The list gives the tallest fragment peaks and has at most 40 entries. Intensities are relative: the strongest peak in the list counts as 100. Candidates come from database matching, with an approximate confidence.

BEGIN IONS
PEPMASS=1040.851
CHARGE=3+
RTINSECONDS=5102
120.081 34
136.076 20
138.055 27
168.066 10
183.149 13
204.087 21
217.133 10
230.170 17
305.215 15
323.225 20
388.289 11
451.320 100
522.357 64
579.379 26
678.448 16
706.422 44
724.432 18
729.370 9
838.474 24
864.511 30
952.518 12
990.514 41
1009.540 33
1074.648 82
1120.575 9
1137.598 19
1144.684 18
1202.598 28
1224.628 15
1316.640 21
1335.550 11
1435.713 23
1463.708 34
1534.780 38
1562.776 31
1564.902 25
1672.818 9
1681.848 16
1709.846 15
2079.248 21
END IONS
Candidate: VEGDTC[Carbamidomethyl]SLNEFTITGSTYAPIGEVQK[TMTpro]
How sure: tentative
Measured neutral mass: 3119.531 Da
What each peak is: 451.320 (y1), 579.379 (y2), 678.448 (y3), 864.511 (y5), 1074.648 (y7), 1335.550 (b12-H2O), 120.081 (Imm-F), 136.076 (Imm-Y), 305.215 (intact tag)

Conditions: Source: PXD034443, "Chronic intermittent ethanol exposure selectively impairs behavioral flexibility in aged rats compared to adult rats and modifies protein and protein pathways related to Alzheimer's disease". The sample was prepared from Rattus norvegicus. Sample details: material: hippocampus; time: young adult (8 weeks old at start); tmt mix: ethanol gavage and water gavage rats; fraction: 16. The protease used was trypsin. Tandem mass spectra were obtained on Q Exactive HF.